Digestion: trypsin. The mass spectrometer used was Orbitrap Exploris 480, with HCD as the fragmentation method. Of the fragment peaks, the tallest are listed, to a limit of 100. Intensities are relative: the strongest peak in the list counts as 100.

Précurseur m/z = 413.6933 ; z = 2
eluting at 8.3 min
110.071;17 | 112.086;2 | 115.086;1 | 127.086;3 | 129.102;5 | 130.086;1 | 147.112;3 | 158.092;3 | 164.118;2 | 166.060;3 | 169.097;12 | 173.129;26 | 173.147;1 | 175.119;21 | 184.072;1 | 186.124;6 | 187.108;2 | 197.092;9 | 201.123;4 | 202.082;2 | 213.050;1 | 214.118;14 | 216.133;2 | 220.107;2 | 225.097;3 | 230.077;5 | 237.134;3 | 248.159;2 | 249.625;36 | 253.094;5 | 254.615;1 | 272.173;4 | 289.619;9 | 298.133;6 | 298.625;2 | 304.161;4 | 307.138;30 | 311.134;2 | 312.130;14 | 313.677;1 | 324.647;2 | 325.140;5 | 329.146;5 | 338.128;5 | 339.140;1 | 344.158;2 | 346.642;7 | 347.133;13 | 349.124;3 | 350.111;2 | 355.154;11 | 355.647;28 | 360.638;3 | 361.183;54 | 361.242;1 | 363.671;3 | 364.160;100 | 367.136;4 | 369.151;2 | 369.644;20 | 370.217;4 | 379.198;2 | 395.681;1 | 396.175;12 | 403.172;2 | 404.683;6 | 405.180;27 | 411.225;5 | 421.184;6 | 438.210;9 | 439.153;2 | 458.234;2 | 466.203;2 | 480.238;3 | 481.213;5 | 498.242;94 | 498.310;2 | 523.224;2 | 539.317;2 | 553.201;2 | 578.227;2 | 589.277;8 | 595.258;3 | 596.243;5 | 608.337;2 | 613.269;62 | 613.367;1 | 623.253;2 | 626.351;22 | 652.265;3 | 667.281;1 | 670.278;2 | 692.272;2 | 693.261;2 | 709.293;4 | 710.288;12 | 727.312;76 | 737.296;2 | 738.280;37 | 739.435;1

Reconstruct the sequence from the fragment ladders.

The precursor m/z of 413.6933 at charge 2+ translates to a neutral mass of 825.372 Da.

y series read C-terminus first; origin at water plus a proton (19.018):
y1 175.119: +156.101 = R
y2 304.161: +129.042 = E
y3 361.183: +57.022 = G
y4 498.242: +137.059 = H
y5 613.269: +115.027 = D
y6 727.312: +114.043 = N
Final y -> MH+: 99.07 = V

b series from the N-terminal end, starting value H+ (1.007):
b2 214.118: +213.111 = a gap, perhaps G + R, or N + V
b3 329.146: +115.028 = D
b4 466.203: +137.057 = H
b5 523.224: +57.021 = G
b6 652.265: +129.041 = E
The last b ion falls 156.10 short of MH+ minus water, which corresponds to R

The matched peptide reads VNDHGER and has a calculated mass of 825.373 Da.

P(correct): 0.99
Peak labels: 110.07 H immonium | 112.09 R-NH3 immonium | 158.09 y1-NH3 | 175.12 y1 | 186.12 a2 | 197.09 b2-NH3 | 202.08 internal ND-CO | 214.12 b2 | 225.10 internal DH-CO | 230.08 internal ND | 249.63 y4^2 | 253.09 internal DH | 298.13 y5-H2O^2 | 298.63 y5-NH3^2 | 304.16 y2 | 307.14 y5^2 | 311.13 b3-H2O | 329.15 b3 | 344.16 y3-NH3 | 355.15 y6-H2O^2 | 355.65 y6-NH3^2 | 361.18 y3 | 364.16 y6^2 | 367.14 internal NDH | 405.18 precursor-NH3^2 | 438.21 a4 | 466.20 b4 | 481.21 y4-NH3 | 498.24 y4 | 523.22 b5 | 595.26 y5-H2O | 596.24 y5-NH3 | 613.27 y5 | 652.27 b6 | 710.29 y6-NH3 | 727.31 y6